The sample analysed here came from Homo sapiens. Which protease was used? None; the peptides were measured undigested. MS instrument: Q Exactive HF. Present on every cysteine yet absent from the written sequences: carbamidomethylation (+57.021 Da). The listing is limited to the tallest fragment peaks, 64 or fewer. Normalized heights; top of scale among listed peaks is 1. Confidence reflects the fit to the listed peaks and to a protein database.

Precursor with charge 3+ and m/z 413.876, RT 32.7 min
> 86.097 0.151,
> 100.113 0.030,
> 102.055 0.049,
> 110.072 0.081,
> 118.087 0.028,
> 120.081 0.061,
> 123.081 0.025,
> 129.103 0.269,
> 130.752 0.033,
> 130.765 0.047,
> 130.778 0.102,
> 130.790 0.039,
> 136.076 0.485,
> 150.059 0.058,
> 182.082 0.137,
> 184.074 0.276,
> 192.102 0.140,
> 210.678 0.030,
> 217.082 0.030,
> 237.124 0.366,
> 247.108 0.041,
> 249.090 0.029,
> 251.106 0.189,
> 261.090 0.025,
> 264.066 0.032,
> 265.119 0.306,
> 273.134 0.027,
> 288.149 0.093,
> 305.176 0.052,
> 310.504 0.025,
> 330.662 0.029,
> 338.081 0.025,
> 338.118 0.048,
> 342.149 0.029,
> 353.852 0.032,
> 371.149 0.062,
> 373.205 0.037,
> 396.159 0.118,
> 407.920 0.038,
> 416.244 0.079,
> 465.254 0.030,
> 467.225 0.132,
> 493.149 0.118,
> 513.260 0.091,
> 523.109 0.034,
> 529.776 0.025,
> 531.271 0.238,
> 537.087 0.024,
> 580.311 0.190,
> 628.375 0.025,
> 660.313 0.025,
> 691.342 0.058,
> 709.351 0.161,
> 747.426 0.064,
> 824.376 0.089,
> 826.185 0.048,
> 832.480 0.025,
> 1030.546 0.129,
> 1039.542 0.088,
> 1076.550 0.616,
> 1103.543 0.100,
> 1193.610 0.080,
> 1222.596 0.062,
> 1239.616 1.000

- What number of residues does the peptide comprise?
  Its length is 9 residues.

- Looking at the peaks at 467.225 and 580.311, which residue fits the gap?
  For a gap of 113.086, the match is leucine or isoleucine (L/I), with residue mass 113.084.

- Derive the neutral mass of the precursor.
  1238.606 Da, the result of (m/z minus 1.00728) times 3.

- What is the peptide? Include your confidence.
  #1 RMKDEIREY - near certain

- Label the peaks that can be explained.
  imm L/I: 86.097
imm E: 102.055
imm Y: 136.076
y1: 182.082
b2: 288.149
b5++: 330.662
b3: 416.244
b7++: 465.254
y3: 467.225
b4-H2O: 513.260
b8++: 529.776
b4: 531.271
y4: 580.311
b5: 660.313
y5-H2O: 691.342
y5: 709.351
y6: 824.376
parent: 1239.616

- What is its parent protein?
  Protein bicaudal D homolog 1 (BICD1, Q96G01), residues 153 to 161.